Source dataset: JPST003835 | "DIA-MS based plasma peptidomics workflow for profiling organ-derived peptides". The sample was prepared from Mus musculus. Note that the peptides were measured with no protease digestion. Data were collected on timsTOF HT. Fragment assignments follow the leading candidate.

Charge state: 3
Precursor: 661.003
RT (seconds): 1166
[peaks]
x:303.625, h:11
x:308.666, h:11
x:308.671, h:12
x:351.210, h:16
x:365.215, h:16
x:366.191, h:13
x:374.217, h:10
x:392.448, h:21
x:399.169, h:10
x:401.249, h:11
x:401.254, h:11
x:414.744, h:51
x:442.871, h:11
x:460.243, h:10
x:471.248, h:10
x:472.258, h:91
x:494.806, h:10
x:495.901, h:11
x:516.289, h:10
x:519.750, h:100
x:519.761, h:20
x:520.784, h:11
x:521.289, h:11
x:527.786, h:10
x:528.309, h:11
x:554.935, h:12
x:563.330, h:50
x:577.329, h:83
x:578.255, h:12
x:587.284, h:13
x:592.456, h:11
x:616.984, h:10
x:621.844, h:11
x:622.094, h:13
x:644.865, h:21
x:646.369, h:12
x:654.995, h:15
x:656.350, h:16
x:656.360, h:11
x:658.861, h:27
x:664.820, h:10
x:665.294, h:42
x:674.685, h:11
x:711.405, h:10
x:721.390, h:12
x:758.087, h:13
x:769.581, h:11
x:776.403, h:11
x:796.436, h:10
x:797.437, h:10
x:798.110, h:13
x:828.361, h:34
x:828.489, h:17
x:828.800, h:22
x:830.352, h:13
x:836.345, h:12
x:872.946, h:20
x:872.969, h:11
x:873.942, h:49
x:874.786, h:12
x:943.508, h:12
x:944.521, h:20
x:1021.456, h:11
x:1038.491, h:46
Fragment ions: 308.671: b5^2, 365.215: b6^2, 414.744: b7^2, 472.258: b8^2, 519.750: y9^2, 520.784: b9^2, 521.289: b9^2+i, 577.329: b10^2, 578.255: y5, 654.995: parent-18^3, 658.861: b11^2, 665.294: y6, 711.405: b6-18, 828.361: y7, 828.489: b7, 872.946: y15^2, 943.508: b8, 1021.456: y9-17, 1038.491: y9
Best candidate: HVHNKLVDPLYSMKEGN (0.99)
Modified residues: none
Explained intensity: 49%
Bonds covered: 9 of 16
Protein: Glucosamine-6-phosphate deaminase 2 (Gnpda2, Q9CRC9)
Observed mass: 1979.987 Da
Order taken from the database: H1-V2, H3-K5, M13-N17